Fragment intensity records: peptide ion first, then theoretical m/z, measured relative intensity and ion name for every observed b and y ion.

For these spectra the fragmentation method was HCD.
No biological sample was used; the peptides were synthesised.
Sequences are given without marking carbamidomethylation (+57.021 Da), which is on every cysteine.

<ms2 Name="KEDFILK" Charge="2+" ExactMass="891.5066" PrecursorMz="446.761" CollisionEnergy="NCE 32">
<m_z>147.113 258.145 260.197 373.172 373.281 520.240 520.349 633.324 635.376 746.408 764.419</m_z>
<i>100 12 73 15 12 24 18 35 27 13 57</i>
<assignment>"y1+" "b2+" "y2+" "b3+" "y3+" "b4+" "y4+" "b5+" "y5+" "b6+" "y6+"</assignment>
</ms2>

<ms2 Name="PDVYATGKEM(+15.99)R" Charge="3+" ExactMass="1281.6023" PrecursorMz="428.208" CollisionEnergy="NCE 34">
<m_z>175.119 213.087 290.150 312.155 318.660 322.154 369.184 404.703 451.197 475.219 486.234 535.769 546.256 593.282 636.313 737.361 808.398 971.461</m_z>
<i>64 100 8 51 10 18 28 29 40 18 41 15 12 17 38 49 38 13</i>
<assignment>"y1+" "b2+" "y4++" "b3+" "y5++" "y2+" "y6++" "y7++" "y3+" "b4+" "y8++" "y9++" "b5+" "y10++" "y5+" "y6+" "y7+" "y8+"</assignment>
</ms2>

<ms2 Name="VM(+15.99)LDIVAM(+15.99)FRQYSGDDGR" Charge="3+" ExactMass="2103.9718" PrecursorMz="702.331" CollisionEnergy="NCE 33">
<m_z>175.119 232.140 247.111 347.167 360.195 475.222 519.216 527.239 600.773 606.248 674.291 709.810 759.344 769.311 815.886 873.399 897.370 905.447 929.941</m_z>
<i>19 100 69 44 11 17 6 5 7 10 5 28 38 4 43 53 7 3 65</i>
<assignment>"y1+" "y2+" "b2+" "y3+" "b3+" "b4+" "y5+" "y9++" "y10++" "y6+" "y11++" "y12++" "y13++" "y7+" "y14++" "y15++" "y8+" "b8+" "y16++"</assignment>
</ms2>

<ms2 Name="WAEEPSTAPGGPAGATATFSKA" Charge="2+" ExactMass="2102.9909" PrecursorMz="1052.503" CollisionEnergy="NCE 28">
<m_z>218.150 258.124 305.182 387.166 452.250 516.209 553.298 613.262 616.817 624.335 652.336 725.383 746.376 794.902 796.420 801.341 853.441 859.423 872.378 924.479 1021.531 1078.553 1083.474 1135.574 1232.627 1251.564 1303.664 1404.712 1491.744 1588.797 1717.839</m_z>
<i>6 27 9 24 7 20 8 2 8 6 3 9 1 17 4 5 8 1 15 2 11 8 1 7 100 1 15 4 3 26 1</i>
<assignment>"y2+" "b2+" "y3+" "b3+" "y4+" "b4+" "y5+" "b5+" "y14++" "y6+" "y15++" "y7+" "y17++" "y18++" "y8+" "b7+" "y9+" "y19++" "b8+" "y10+" "y11+" "y12+" "b11+" "y13+" "y14+" "b13+" "y15+" "y16+" "y17+" "y18+" "y19+"</assignment>
</ms2>

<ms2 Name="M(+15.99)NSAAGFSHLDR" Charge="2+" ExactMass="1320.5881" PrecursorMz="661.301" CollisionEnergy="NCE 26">
<m_z>175.119 262.086 290.146 349.118 403.230 420.155 451.728 487.246 491.192 530.762 540.289 548.213 587.784 627.321 695.282 774.389 782.314 831.411 902.448 919.373 973.485 1032.457 1060.517 1147.484 1174.560</m_z>
<i>25 75 19 34 17 21 5 6 19 21 20 3 10 45 5 22 3 100 88 6 65 8 55 11 10</i>
<assignment>"y1+" "b2+" "y2+" "b3+" "y3+" "b4+" "y8++" "y9++" "b5+" "y10++" "y4+" "b6+" "y11++" "y5+" "b7+" "y6+" "b8+" "y7+" "y8+" "b9+" "y9+" "b10+" "y10+" "b11+" "y11+"</assignment>
</ms2>

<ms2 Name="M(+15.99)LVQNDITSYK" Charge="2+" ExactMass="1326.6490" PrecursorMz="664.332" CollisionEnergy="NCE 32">
<m_z>147.113 261.127 310.176 360.195 397.208 484.738 488.254 498.256 534.272 590.814 602.297 611.340 717.324 726.367 830.408 840.410 931.455 968.468 1018.487 1067.537 1180.621</m_z>
<i>17 100 21 95 33 2 3 48 2 1 1 19 3 13 1 33 1 49 1 50 6</i>
<assignment>"y1+" "b2+" "y2+" "b3+" "y3+" "y8++" "b4+" "y4+" "y9++" "y10++" "b5+" "y5+" "b6+" "y6+" "b7+" "y7+" "b8+" "y8+" "b9+" "y9+" "y10+"</assignment>
</ms2>

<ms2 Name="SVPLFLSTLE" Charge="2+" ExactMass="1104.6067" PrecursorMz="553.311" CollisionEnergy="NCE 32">
<m_z>148.060 187.108 261.145 284.160 397.245 544.313 562.308 709.377 919.513</m_z>
<i>100 37 34 6 3 21 8 7 24</i>
<assignment>"y1+" "b2+" "y2+" "b3+" "b4+" "b5+" "y5+" "y6+" "y8+"</assignment>
</ms2>

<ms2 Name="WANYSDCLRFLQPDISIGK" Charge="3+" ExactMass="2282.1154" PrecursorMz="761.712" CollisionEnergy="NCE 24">
<m_z>147.113 204.134 258.124 317.218 365.211 372.167 404.250 517.334 535.230 637.367 713.832 729.414 773.924 777.862 826.388 831.438 857.473 874.954 956.485 970.557 1013.507 1040.501 1049.025 1069.012 1117.625</m_z>
<i>4 9 57 2 6 23 6 11 6 9 2 40 13 6 3 18 11 57 39 3 100 4 39 5 3</i>
<assignment>"y1+" "y2+" "b2+" "y3+" "y7++" "b3+" "y4+" "y5+" "b4+" "y11++" "b11++" "y7+" "y13++" "b12++" "b13++" "y14++" "y8+" "y15++" "y16++" "y9+" "y17++" "b17++" "y18++" "b18++" "y10+"</assignment>
</ms2>

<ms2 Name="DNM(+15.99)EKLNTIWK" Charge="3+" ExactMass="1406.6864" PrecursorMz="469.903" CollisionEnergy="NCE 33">
<m_z>147.113 230.077 274.166 331.187 333.192 377.113 446.276 451.777 506.155 516.298 547.324 589.816 646.837 661.367 774.451 902.546</m_z>
<i>100 17 2 2 81 7 20 8 5 18 22 19 9 24 17 4</i>
<assignment>"y1+" "b2+" "y4++" "y5++" "y2+" "b3+" "y3+" "y7++" "b4+" "y8++" "y4+" "y9++" "y10++" "y5+" "y6+" "y7+"</assignment>
</ms2>

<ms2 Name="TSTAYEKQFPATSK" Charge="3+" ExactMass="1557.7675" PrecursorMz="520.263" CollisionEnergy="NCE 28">
<m_z>147.113 189.087 234.145 252.145 290.135 325.679 335.193 406.230 453.756 455.219 503.282 518.277 577.280 599.809 635.327 650.351 685.851 729.367 778.409 906.504 909.431 1035.547</m_z>
<i>10 27 6 7 2 2 5 4 7 2 38 6 2 29 42 14 100 35 6 3 6 3</i>
<assignment>"y1+" "b2+" "y2+" "y5++" "b3+" "y6++" "y3+" "y4+" "y8++" "b8++" "y5+" "y9++" "b10++" "y10++" "y11++" "y6+" "y12++" "y13++" "y7+" "y8+" "b8+" "y9+"</assignment>
</ms2>

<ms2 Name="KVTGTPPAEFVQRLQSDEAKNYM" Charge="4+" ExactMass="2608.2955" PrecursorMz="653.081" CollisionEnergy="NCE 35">
<m_z>150.058 228.171 292.674 313.122 329.218 341.200 376.719 386.240 427.165 487.287 514.774 555.260 564.308 584.340 626.297 677.825 706.388 708.346 728.387 741.854 752.430 755.339 791.388 864.922 881.473 929.444 964.962 1013.489 1028.541</m_z>
<i>58 8 21 17 6 14 5 4 7 100 3 14 4 35 15 8 5 11 8 24 27 7 25 16 34 13 6 10 16</i>
<assignment>"y1+" "b2+" "b6++" "y2+" "b3+" "b7++" "b8++" "b4+" "y3+" "b5+" "b10++" "y4+" "b11++" "b6+" "y5+" "y11++" "b13++" "y18+++" "b20+++" "y12++" "b8+" "y6+" "y13++" "y14++" "b9+" "y15++" "y16++" "y17++" "b10+"</assignment>
</ms2>

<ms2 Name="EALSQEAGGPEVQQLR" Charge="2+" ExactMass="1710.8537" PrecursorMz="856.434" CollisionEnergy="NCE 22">
<m_z>175.119 201.087 288.203 314.171 401.203 416.262 527.786 529.262 544.320 592.307 643.389 656.336 658.304 699.852 729.341 756.394 772.431 786.363 791.913 843.384 869.484 926.505 940.437 983.527 1054.564 1069.480 1168.548 1183.607 1296.607 1311.665 1398.697 1424.665 1537.749</m_z>
<i>21 12 14 13 8 21 1 17 48 2 13 10 27 33 29 22 1 15 1 19 53 45 1 100 66 5 13 34 6 11 11 3 6</i>
<assignment>"y1+" "b2+" "y2+" "b3+" "b4+" "y3+" "y10++" "b5+" "y4+" "y11++" "y5+" "y12++" "b6+" "y13++" "b7+" "y14++" "y6+" "b8+" "y15++" "b9+" "y7+" "y8+" "b10+" "y9+" "y10+" "b11+" "b12+" "y11+" "b13+" "y12+" "y13+" "b14+" "b15+"</assignment>
</ms2>

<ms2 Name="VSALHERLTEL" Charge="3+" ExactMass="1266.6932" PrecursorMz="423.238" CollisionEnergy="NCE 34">
<m_z>132.102 187.108 258.145 261.145 319.169 397.219 449.243 453.761 475.276 504.285 505.785 508.288 541.304 584.820 631.377 637.330 760.420 897.479 1010.563 1081.600</m_z>
<i>38 10 4 3 7 5 100 1 1 2 24 3 7 31 21 6 68 74 21 1</i>
<assignment>"y1+" "b2+" "b3+" "y2+" "b6++" "b7++" "y7++" "b8++" "y4+" "b9++" "y8++" "b5+" "y9++" "y10++" "y5+" "b6+" "y6+" "y7+" "y8+" "y9+"</assignment>
</ms2>

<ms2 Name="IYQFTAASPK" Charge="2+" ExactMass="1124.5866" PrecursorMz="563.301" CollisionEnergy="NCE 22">
<m_z>147.113 244.166 277.155 287.663 331.198 402.235 405.213 425.227 473.272 506.759 552.282 574.320 653.329 721.388 724.366 795.404 849.446 882.436 1012.510</m_z>
<i>1 8 54 1 15 6 30 29 9 21 5 21 2 64 2 4 100 2 19</i>
<assignment>"y1+" "y2+" "b2+" "y6++" "y3+" "y4+" "b3+" "y8++" "y5+" "y9++" "b4+" "y6+" "b5+" "y7+" "b6+" "b7+" "y8+" "b8+" "y9+"</assignment>
</ms2>